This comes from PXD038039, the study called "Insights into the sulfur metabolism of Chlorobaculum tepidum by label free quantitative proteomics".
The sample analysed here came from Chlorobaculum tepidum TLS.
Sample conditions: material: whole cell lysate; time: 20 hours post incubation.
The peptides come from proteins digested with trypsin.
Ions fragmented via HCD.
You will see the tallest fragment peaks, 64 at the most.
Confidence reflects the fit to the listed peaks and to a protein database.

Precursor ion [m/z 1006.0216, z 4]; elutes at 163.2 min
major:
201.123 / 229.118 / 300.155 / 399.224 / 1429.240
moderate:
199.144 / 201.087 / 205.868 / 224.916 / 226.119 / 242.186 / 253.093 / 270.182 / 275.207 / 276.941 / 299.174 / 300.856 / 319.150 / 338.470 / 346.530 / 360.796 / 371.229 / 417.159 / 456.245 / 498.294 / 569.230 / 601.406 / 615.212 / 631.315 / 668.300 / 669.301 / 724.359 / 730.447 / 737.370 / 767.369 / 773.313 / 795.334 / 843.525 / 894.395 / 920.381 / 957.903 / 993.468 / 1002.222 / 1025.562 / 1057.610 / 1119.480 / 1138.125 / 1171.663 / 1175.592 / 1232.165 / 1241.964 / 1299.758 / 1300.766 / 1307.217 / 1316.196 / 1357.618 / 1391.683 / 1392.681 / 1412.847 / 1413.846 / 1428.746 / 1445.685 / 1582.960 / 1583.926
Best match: VEAVVVSTQHDPEPAGMSEAEFQAVIKNDVIENVIKK
Confidence: 0.90
Other contenders: none close
Calculated mass: 4020.0514 Da | Precursor mass error: +1.5 ppm | Share of listed intensity explained: 60% | Backbone bonds with an ion: 14 of 36 | From protein: S-adenosylmethionine synthase (metK, Q8KEG7) | Location: 190-226 | Organism: Chlorobaculum tepidum | Neutral mass: 4020.057 Da
Marked peaks: b3 = 300.155 | b2 = 229.118 | a2 = 201.123 | b4 = 399.224 | a4 = 371.229 | b13 isotope = 1392.681 | y10 = 1171.663 | y2 = 275.207 | y14 = 1582.960 | b13 = 1391.683 | y12 isotope = 1413.846 | y11 isotope = 1300.766 | y11 = 1299.758 | y6 = 730.447 | int EA = 201.087 | y7 = 843.525 | y12 = 1412.847 | int HD = 253.093 | b5 = 498.294 | y26 2+ = 1428.746 | int AVV = 270.182 | int VIEN = 456.245 | y5 = 601.406 | int SEAE = 417.159 | int QAV = 299.174 | int IK = 242.186 | int PAG = 226.119 | int VV = 199.144